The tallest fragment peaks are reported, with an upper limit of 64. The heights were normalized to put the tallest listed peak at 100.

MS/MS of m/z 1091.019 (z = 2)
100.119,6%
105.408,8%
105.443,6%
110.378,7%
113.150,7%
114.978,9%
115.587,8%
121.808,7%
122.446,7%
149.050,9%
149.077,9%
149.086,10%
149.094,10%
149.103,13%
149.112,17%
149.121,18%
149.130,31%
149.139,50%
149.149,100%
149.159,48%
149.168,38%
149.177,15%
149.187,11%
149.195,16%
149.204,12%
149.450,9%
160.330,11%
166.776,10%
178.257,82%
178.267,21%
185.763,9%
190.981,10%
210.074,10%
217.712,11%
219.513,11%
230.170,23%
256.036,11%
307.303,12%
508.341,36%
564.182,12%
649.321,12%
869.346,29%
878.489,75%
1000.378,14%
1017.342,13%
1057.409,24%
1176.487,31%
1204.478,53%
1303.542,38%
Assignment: (+304.21)-C(+57.02)EC(+57.02)DMGFVPSADGK(+304.21)
Estimated probability: 0.90
Chemical formula: C79[13C]14H147N19[15N]4O30S3
Calculated mass: 2180.0197 Da
Matched intensity: 29%
Cleavages seen: 6 of 13
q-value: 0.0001
Organism: Mus musculus
Observed mass: 2180.023 Da
Order not fixed by the main ion series: C1-D4, P9-D12, G13-K14
Assigned peaks: 878.49 = y(6); 1204.48 = b(7); 1303.54 = b(8); 508.34 = y(2); 1176.49 = a(7); 869.35 = b(4); 1057.41 = b(6); 1000.38 = b(5)

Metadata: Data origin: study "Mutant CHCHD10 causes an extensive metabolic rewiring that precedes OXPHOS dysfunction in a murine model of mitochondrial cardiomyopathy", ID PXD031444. The sample is from Mus musculus. Sample conditions: material: heart. The digest was prepared with trypsin. Setup: Orbitrap Fusion Lumos, HCD.